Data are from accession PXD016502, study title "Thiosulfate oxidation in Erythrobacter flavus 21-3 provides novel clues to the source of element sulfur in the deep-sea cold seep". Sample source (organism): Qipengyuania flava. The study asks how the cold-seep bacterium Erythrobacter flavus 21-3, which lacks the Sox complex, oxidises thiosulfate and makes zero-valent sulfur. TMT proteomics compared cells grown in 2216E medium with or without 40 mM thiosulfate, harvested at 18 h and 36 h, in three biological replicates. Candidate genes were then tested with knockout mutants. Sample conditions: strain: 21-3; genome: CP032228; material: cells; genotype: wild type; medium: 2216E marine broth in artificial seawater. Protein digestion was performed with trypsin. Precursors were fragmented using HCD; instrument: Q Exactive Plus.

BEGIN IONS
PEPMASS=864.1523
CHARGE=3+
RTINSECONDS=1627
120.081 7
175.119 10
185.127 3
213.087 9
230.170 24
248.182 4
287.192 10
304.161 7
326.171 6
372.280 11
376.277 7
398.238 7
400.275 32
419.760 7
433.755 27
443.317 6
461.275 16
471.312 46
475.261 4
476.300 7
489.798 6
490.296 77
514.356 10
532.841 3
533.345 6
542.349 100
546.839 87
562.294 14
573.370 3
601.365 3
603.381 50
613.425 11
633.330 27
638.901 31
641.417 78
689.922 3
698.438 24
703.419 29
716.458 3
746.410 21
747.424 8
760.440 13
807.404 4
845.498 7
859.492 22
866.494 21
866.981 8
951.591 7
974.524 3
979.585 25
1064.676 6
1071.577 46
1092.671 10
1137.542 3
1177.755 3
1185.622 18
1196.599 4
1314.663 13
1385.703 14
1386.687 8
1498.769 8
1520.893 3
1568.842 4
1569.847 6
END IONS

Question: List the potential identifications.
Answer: [TMT6plex]-RGSAPPALILAENPDILASTAAGR 0.99

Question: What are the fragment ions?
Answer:
| m/z | ion |
|---|---|
| 175.12 | y1 |
| 475.26 | y5 |
| 562.29 | y6 |
| 633.33 | y7 |
| 746.41 | y8 |
| 859.49 | y9 |
| 974.52 | y10 |
| 1071.58 | y11 |
| 1185.62 | y12 |
| 1314.66 | y13 |
| 1385.70 | y14 |
| 1498.77 | y15 |
| 601.37 | b4 |
| 398.24 | b6(2+) |
| 866.49 | b7 |
| 433.76 | b7(2+) |
| 979.59 | b8 |
| 490.30 | b8(2+) |
| 1092.67 | b9 |
| 546.84 | b9(2+) |
| 603.38 | b10(2+) |
| 638.90 | b11(2+) |
| 703.42 | b12(2+) |
| 760.44 | b13(2+) |
| 573.37 | a4 |
| 951.59 | a8 |
| 1064.68 | a9 |
| 185.13 | internal AL |
| 213.09 | internal PD |
| 326.17 | internal PDI |
| 230.17 | tag ion |